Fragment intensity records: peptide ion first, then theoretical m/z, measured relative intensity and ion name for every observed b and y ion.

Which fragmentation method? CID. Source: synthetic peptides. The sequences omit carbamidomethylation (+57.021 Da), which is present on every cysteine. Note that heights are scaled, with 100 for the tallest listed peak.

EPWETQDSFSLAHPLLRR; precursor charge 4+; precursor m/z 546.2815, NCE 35
m/z 166.114 intensité 1 (y2++)
m/z 175.119 intensité 1 (y1)
m/z 218.818 intensité 1 (y5+++)
m/z 227.103 intensité 2 (b2)
m/z 264.505 intensité 1 (y6+++)
m/z 279.198 intensité 1 (y4++)
m/z 288.184 intensité 3 (y7+++)
m/z 325.879 intensité 4 (y8+++)
m/z 327.724 intensité 6 (y5++)
m/z 331.220 intensité 1 (y2)
m/z 354.889 intensité 13 (y9+++)
m/z 396.254 intensité 20 (y6++)
m/z 403.912 intensité 15 (y10+++)
m/z 413.182 intensité 2 (b3)
m/z 431.772 intensité 35 (y7++)
m/z 432.923 intensité 16 (y11+++)
m/z 471.265 intensité 23 (y12+++)
m/z 488.314 intensité 27 (y8++)
m/z 513.951 intensité 53 (y13+++)
m/z 531.830 intensité 100 (y9++)
m/z 542.225 intensité 1 (b4)
m/z 557.388 intensité 1 (y4)
m/z 590.648 intensité 40 (y15+++)
m/z 605.364 intensité 58 (y10++)
m/z 643.272 intensité 5 (b5)
m/z 648.880 intensité 36 (y11++)
m/z 652.674 intensité 66 (y16+++)
m/z 654.441 intensité 3 (y5)
m/z 685.025 intensité 2 (y17+++)
m/z 706.394 intensité 95 (y12++)
m/z 764.839 intensité 1 (b13++)
m/z 770.423 intensité 9 (y13++)
m/z 771.331 intensité 4 (b6)
m/z 813.365 intensité 1 (b14++)
m/z 820.947 intensité 5 (y14++)
m/z 862.537 intensité 1 (y7)
m/z 886.358 intensité 5 (b7)
m/z 926.449 intensité 1 (b16++)
m/z 973.390 intensité 5 (b8)
m/z 975.621 intensité 1 (y8)
m/z 978.508 intensité 1 (y16++)
m/z 1062.653 intensité 1 (y9)
m/z 1120.458 intensité 1 (b9)
m/z 1207.490 intensité 1 (b10)
m/z 1209.721 intensité 1 (y10)

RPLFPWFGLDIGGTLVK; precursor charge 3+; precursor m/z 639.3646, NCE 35
m/z 184.126 intensité 1 (b3++)
m/z 246.181 intensité 3 (y2)
m/z 254.161 intensité 1 (b2)
m/z 259.171 intensité 1 (y5++)
m/z 306.187 intensité 1 (b5++)
m/z 344.224 intensité 2 (y7++)
m/z 359.265 intensité 3 (y3)
m/z 367.245 intensité 1 (b3)
m/z 399.227 intensité 7 (b6++)
m/z 401.737 intensité 1 (y8++)
m/z 460.313 intensité 5 (y4)
m/z 472.761 intensité 21 (b7++)
m/z 486.790 intensité 6 (y10++)
m/z 501.271 intensité 14 (b8++)
m/z 514.314 intensité 16 (b4)
m/z 517.334 intensité 30 (y5)
m/z 557.813 intensité 50 (b9++)
m/z 560.324 intensité 22 (y11++)
m/z 574.356 intensité 87 (y6)
m/z 611.366 intensité 5 (b5)
m/z 615.327 intensité 45 (b10++)
m/z 653.364 intensité 1 (y12++)
m/z 671.869 intensité 100 (b11++)
m/z 687.440 intensité 29 (y7)
m/z 700.380 intensité 53 (b12++)
m/z 701.890 intensité 18 (y13++)
m/z 728.890 intensité 9 (b13++)
m/z 775.424 intensité 1 (y14++)
m/z 779.414 intensité 9 (b14++)
m/z 797.446 intensité 21 (b6)
m/z 802.467 intensité 54 (y8)
m/z 831.966 intensité 2 (y15++)
m/z 835.956 intensité 17 (b15++)
m/z 880.493 intensité 1 (y16++)
m/z 885.490 intensité 89 (b16++)
m/z 915.551 intensité 8 (y9)
m/z 944.514 intensité 11 (b7)
m/z 972.572 intensité 28 (y10)
m/z 1001.536 intensité 8 (b8)
m/z 1114.620 intensité 2 (b9)
m/z 1119.641 intensité 5 (y11)
m/z 1229.647 intensité 6 (b10)
m/z 1305.720 intensité 1 (y12)
m/z 1342.731 intensité 1 (b11)
m/z 1402.773 intensité 1 (y13)

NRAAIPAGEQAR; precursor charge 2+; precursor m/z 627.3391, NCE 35
m/z 175.119 intensité 1 (y1)
m/z 246.156 intensité 1 (y2)
m/z 271.151 intensité 11 (b2)
m/z 312.185 intensité 1 (b6++)
m/z 316.162 intensité 1 (y6++)
m/z 342.188 intensité 3 (b3)
m/z 347.703 intensité 1 (b7++)
m/z 364.688 intensité 1 (y7++)
m/z 374.215 intensité 23 (y3)
m/z 376.214 intensité 1 (b8++)
m/z 413.226 intensité 7 (b4)
m/z 421.230 intensité 1 (y8++)
m/z 440.735 intensité 2 (b9++)
m/z 492.267 intensité 5 (y10++)
m/z 503.257 intensité 1 (y4)
m/z 504.765 intensité 2 (b10++)
m/z 526.310 intensité 52 (b5)
m/z 560.279 intensité 4 (y5)
m/z 570.318 intensité 6 (y11++)
m/z 623.362 intensité 1 (b6)
m/z 631.316 intensité 1 (y6)
m/z 694.399 intensité 11 (b7)
m/z 728.369 intensité 100 (y7)
m/z 751.421 intensité 5 (b8)
m/z 841.453 intensité 13 (y8)
m/z 880.464 intensité 34 (b9)
m/z 912.490 intensité 18 (y9)
m/z 983.527 intensité 50 (y10)
m/z 1008.522 intensité 8 (b10)
m/z 1079.559 intensité 15 (b11)

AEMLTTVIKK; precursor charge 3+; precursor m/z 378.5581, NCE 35
m/z 138.108 intensité 1 (y2++)
m/z 147.113 intensité 1 (y1)
m/z 194.650 intensité 1 (y3++)
m/z 201.087 intensité 21 (b2)
m/z 244.184 intensité 1 (y4++)
m/z 275.208 intensité 1 (y2)
m/z 294.708 intensité 1 (y5++)
m/z 332.127 intensité 2 (b3)
m/z 345.231 intensité 4 (y6++)
m/z 388.292 intensité 2 (y3)
m/z 401.773 intensité 15 (y7++)
m/z 445.212 intensité 2 (b4)
m/z 467.294 intensité 100 (y8++)
m/z 487.360 intensité 3 (y4)
m/z 494.281 intensité 1 (b9++)
m/z 531.815 intensité 10 (y9++)
m/z 546.259 intensité 1 (b5)
m/z 588.408 intensité 1 (y5)
m/z 647.307 intensité 1 (b6)
m/z 689.456 intensité 3 (y6)
m/z 746.375 intensité 1 (b7)
m/z 802.540 intensité 1 (y7)
m/z 859.459 intensité 1 (b8)

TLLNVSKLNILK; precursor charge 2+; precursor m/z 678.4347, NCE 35
m/z 215.139 intensité 11 (b2)
m/z 260.197 intensité 9 (y2)
m/z 328.223 intensité 5 (b3)
m/z 373.281 intensité 3 (y3)
m/z 408.271 intensité 1 (y7++)
m/z 435.276 intensité 1 (b8++)
m/z 442.266 intensité 8 (b4)
m/z 457.805 intensité 2 (y8++)
m/z 487.324 intensité 10 (y4)
m/z 492.298 intensité 2 (b9++)
m/z 514.827 intensité 21 (y9++)
m/z 541.334 intensité 13 (b5)
m/z 548.840 intensité 4 (b10++)
m/z 571.369 intensité 100 (y10++)
m/z 600.408 intensité 18 (y5)
m/z 605.382 intensité 3 (b11++)
m/z 627.911 intensité 7 (y11++)
m/z 628.366 intensité 8 (b6)
m/z 728.503 intensité 11 (y6)
m/z 756.461 intensité 3 (b7)
m/z 815.535 intensité 72 (y7)
m/z 869.545 intensité 7 (b8)
m/z 914.603 intensité 23 (y8)
m/z 983.588 intensité 8 (b9)
m/z 1028.646 intensité 33 (y9)
m/z 1096.672 intensité 15 (b10)
m/z 1141.730 intensité 17 (y10)
m/z 1209.757 intensité 12 (b11)
m/z 1254.814 intensité 1 (y11)

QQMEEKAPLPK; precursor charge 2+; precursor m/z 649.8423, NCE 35
m/z 244.166 intensité 100 (y2)
m/z 257.124 intensité 14 (b2)
m/z 263.173 intensité 1 (y5++)
m/z 327.221 intensité 1 (y6++)
m/z 357.250 intensité 7 (y3)
m/z 388.165 intensité 7 (b3)
m/z 391.742 intensité 9 (y7++)
m/z 423.195 intensité 2 (b7++)
m/z 454.302 intensité 62 (y4)
m/z 456.263 intensité 4 (y8++)
m/z 471.721 intensité 4 (b8++)
m/z 517.208 intensité 9 (b4)
m/z 521.784 intensité 25 (y9++)
m/z 525.340 intensité 91 (y5)
m/z 528.263 intensité 7 (b9++)
m/z 576.790 intensité 44 (b10++)
m/z 585.813 intensité 29 (y10++)
m/z 653.434 intensité 7 (y6)
m/z 774.345 intensité 14 (b6)
m/z 782.477 intensité 51 (y7)
m/z 845.382 intensité 20 (b7)
m/z 911.520 intensité 37 (y8)
m/z 942.435 intensité 3 (b8)
m/z 1042.560 intensité 69 (y9)
m/z 1055.519 intensité 62 (b9)
m/z 1152.572 intensité 3 (b10)
m/z 1170.619 intensité 2 (y10)

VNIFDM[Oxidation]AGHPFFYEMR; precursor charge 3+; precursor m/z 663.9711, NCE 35
m/z 214.119 intensité 11 (b2)
m/z 218.105 intensité 1 (y3++)
m/z 306.159 intensité 4 (y2)
m/z 327.203 intensité 7 (b3)
m/z 373.171 intensité 1 (y5++)
m/z 435.202 intensité 1 (y3)
m/z 474.271 intensité 2 (b4)
m/z 495.231 intensité 5 (y7++)
m/z 501.229 intensité 1 (b9++)
m/z 563.761 intensité 8 (y8++)
m/z 589.298 intensité 13 (b5)
m/z 598.265 intensité 6 (y4)
m/z 623.290 intensité 3 (b11++)
m/z 627.790 intensité 10 (y10++)
m/z 696.824 intensité 2 (b12++)
m/z 701.308 intensité 14 (y11++)
m/z 736.333 intensité 2 (b6)
m/z 745.334 intensité 2 (y5)
m/z 758.821 intensité 52 (y12++)
m/z 778.356 intensité 1 (b13++)
m/z 807.371 intensité 1 (b7)
m/z 832.355 intensité 69 (y13++)
m/z 842.877 intensité 3 (b14++)
m/z 864.392 intensité 3 (b8)
m/z 888.897 intensité 100 (y14++)
m/z 892.402 intensité 1 (y6)
m/z 908.397 intensité 2 (b15++)
m/z 989.455 intensité 3 (y7)
m/z 1001.451 intensité 2 (b9)
m/z 1098.504 intensité 1 (b10)
m/z 1126.514 intensité 1 (y8)
m/z 1183.535 intensité 1 (y9)
m/z 1254.572 intensité 1 (y10)
m/z 1516.635 intensité 1 (y12)

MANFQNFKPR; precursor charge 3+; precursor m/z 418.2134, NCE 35
m/z 175.119 intensité 16 (y1)
m/z 203.085 intensité 13 (b2)
m/z 272.172 intensité 6 (y2)
m/z 274.171 intensité 1 (y4++)
m/z 317.128 intensité 4 (b3)
m/z 331.193 intensité 2 (y5++)
m/z 395.222 intensité 11 (y6++)
m/z 400.267 intensité 61 (y3)
m/z 464.196 intensité 1 (b4)
m/z 468.756 intensité 16 (y7++)
m/z 491.234 intensité 1 (b8++)
m/z 525.778 intensité 100 (y8++)
m/z 539.761 intensité 1 (b9++)
m/z 547.335 intensité 1 (y4)
m/z 561.296 intensité 79 (y9++)
m/z 592.255 intensité 2 (b5)
m/z 661.378 intensité 1 (y5)
m/z 706.298 intensité 1 (b6)
m/z 789.437 intensité 1 (y6)
m/z 853.366 intensité 1 (b7)
m/z 936.505 intensité 1 (y7)

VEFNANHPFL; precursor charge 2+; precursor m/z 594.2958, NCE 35
m/z 229.118 intensité 38 (b2)
m/z 279.170 intensité 2 (y2)
m/z 314.166 intensité 1 (y5++)
m/z 349.685 intensité 1 (y6++)
m/z 376.187 intensité 26 (b3)
m/z 376.223 intensité 26 (y3)
m/z 406.688 intensité 1 (b7++)
m/z 406.706 intensité 1 (y7++)
m/z 455.214 intensité 1 (b8++)
m/z 480.240 intensité 38 (y8++)
m/z 490.230 intensité 8 (b4)
m/z 513.282 intensité 9 (y4)
m/z 528.749 intensité 43 (b9++)
m/z 544.762 intensité 10 (y9++)
m/z 561.267 intensité 11 (b5)
m/z 627.325 intensité 27 (y5)
m/z 675.310 intensité 5 (b6)
m/z 698.362 intensité 20 (y6)
m/z 812.369 intensité 49 (b7)
m/z 812.405 intensité 49 (y7)
m/z 909.421 intensité 3 (b8)
m/z 959.473 intensité 100 (y8)
m/z 1056.490 intensité 4 (b9)
m/z 1088.516 intensité 3 (y9)

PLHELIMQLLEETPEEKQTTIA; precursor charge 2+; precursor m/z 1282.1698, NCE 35
m/z 405.234 intensité 1 (y4)
m/z 477.246 intensité 5 (b4)
m/z 533.293 intensité 1 (y5)
m/z 590.330 intensité 12 (b5)
m/z 659.365 intensité 2 (b11++)
m/z 661.388 intensité 14 (y6)
m/z 688.333 intensité 3 (y12++)
m/z 703.414 intensité 24 (b6)
m/z 774.411 intensité 3 (b13++)
m/z 790.430 intensité 8 (y7)
m/z 801.417 intensité 2 (y14++)
m/z 822.937 intensité 2 (b14++)
m/z 834.454 intensité 22 (b7)
m/z 865.446 intensité 5 (y15++)
m/z 887.458 intensité 2 (b15++)
m/z 919.473 intensité 4 (y8)
m/z 930.967 intensité 3 (y16++)
m/z 951.979 intensité 5 (b16++)
m/z 962.513 intensité 37 (b8)
m/z 987.509 intensité 3 (y17++)
m/z 1016.526 intensité 100 (y9)
m/z 1075.597 intensité 75 (b9)
m/z 1117.573 intensité 57 (y10)
m/z 1177.101 intensité 10 (y20++)
m/z 1188.681 intensité 83 (b10)
m/z 1233.643 intensité 4 (y21++)
m/z 1246.616 intensité 40 (y11)
m/z 1317.724 intensité 54 (b11)
m/z 1375.659 intensité 32 (y12)
m/z 1446.766 intensité 88 (b12)
m/z 1488.743 intensité 23 (y13)
m/z 1547.814 intensité 92 (b13)
m/z 1601.827 intensité 14 (y14)
m/z 1644.867 intensité 2 (b14)
m/z 1729.885 intensité 9 (y15)
m/z 1773.909 intensité 10 (b15)
m/z 1860.926 intensité 14 (y16)
m/z 1902.952 intensité 14 (b16)
m/z 1974.010 intensité 5 (y17)